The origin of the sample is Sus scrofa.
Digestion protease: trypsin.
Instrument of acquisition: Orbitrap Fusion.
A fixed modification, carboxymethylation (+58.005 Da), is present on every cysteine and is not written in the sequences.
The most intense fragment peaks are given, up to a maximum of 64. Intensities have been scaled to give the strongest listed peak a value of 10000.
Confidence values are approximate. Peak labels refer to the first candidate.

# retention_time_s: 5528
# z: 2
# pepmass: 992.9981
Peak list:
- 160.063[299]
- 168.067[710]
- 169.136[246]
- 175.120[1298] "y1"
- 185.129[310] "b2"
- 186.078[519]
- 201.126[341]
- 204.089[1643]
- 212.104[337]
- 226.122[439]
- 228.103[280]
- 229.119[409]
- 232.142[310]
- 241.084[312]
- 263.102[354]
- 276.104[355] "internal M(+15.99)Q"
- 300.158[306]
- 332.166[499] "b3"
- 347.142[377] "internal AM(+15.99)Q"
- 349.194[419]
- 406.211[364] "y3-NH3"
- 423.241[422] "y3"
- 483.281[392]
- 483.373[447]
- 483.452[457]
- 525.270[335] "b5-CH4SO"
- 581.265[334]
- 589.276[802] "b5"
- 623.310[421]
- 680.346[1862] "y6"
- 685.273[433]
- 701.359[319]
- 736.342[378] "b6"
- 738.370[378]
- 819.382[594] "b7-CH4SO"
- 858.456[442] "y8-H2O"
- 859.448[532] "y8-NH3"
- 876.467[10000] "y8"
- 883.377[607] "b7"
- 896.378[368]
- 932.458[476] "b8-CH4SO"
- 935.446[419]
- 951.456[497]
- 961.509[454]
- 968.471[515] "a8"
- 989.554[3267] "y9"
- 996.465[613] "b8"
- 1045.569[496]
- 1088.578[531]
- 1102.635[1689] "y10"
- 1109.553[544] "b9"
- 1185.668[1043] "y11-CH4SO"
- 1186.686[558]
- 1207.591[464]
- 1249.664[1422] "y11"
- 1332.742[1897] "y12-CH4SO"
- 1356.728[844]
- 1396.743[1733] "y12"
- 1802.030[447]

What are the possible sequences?
LAM(+15.99)QEFM(+15.99)ILPVGAETFR
Match confidence: 99%
Runners-up: none close

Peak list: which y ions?
y1, y3, y6, y8, y9, y10, y11 and y12.

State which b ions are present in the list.
b2, b3, b5, b6, b7, b8 and b9.